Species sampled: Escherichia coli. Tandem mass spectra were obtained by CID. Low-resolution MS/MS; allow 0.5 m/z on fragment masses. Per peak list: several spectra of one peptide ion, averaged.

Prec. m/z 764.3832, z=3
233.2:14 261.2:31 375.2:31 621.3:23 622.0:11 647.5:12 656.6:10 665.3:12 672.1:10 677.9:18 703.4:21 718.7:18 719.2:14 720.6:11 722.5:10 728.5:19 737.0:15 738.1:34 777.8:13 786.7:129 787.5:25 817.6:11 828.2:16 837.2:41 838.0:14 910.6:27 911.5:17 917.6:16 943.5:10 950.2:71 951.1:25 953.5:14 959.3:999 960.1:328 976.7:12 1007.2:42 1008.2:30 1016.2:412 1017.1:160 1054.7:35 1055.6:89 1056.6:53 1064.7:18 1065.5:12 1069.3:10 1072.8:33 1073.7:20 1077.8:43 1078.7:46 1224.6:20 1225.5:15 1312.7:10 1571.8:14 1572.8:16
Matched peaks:
mz,ion
261.2,b2
375.2,b3
738.1,y11++
786.7,y12++
837.2,y13++
910.6,y14++
950.2,y15-H2O++
959.3,y15++
1007.2,y16-H2O++
1016.2,y16++
1072.8,y17++
1224.6,y9
1225.5,y9 isotope
Rank 1: M[Oxidation]LNPFTPHIC[Carbamidomethyl]FTLWQELK
Confidence in the match: 0.99
Monoisotopic mass: 2290.1279 Da
Bonds covered: 8 of 17
Protein: Leucine--tRNA ligase (leuS, P07813)
Organism: Escherichia coli
Order not shown by the fragments: H8-I9, C10-K18